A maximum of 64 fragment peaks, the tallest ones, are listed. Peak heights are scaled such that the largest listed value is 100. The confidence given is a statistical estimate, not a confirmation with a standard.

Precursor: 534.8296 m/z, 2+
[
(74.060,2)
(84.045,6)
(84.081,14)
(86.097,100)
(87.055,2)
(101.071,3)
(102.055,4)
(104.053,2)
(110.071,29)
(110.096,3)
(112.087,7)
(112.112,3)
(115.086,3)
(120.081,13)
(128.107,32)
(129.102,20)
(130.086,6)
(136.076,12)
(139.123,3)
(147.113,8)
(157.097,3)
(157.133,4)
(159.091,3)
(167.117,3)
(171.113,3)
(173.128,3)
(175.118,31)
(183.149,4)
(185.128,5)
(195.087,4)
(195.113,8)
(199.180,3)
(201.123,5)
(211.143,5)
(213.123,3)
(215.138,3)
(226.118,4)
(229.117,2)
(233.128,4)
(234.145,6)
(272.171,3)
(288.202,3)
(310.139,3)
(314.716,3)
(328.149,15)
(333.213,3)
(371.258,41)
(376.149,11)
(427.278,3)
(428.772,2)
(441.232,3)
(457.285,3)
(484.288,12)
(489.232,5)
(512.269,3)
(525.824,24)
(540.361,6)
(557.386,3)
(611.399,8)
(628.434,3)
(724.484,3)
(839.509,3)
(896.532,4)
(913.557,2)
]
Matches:
#1 (+42.01)-LGDLALLRR, 90%
PTMs: acetylation on the N-terminus; Calculated monoisotopic mass: 1067.6451 Da; Error: -0.4 ppm; Backbone bonds with an ion: 6 of 8; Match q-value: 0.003; Taxon: Saccharomyces cerevisiae; Measured neutral mass: 1067.645 Da; Residues the ladder does not order: L6-R8
Interpreted peaks: 175.118 y1 | 557.386 y4 | 314.716 y5^2+ | 371.258 y6^2+ | 428.772 y7^2+ | 913.557 y8 | 457.285 y8^2+ | 213.123 b2 | 328.149 b3 | 441.232 b4 | 512.269 b5 | 427.278 y3-17 | 540.361 y4-17 | 611.399 y5-17 | 724.484 y6-17 | 839.509 y7-17 | 896.532 y8-17 | 195.113 b2-18 | 310.139 b3-18 | 128.107 a1 | 185.128 a2 | 525.824 precursor-18^2+ | 201.123 int(DL-28) | 229.117 int(DL) | 86.097 imm. L/I | 112.087 imm. R-17

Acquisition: The specimen is from Saccharomyces cerevisiae. Experimental condition: material: purified Dot1p protein (gel band). Protease used: trypsin. The peptides were measured on Q Exactive HF.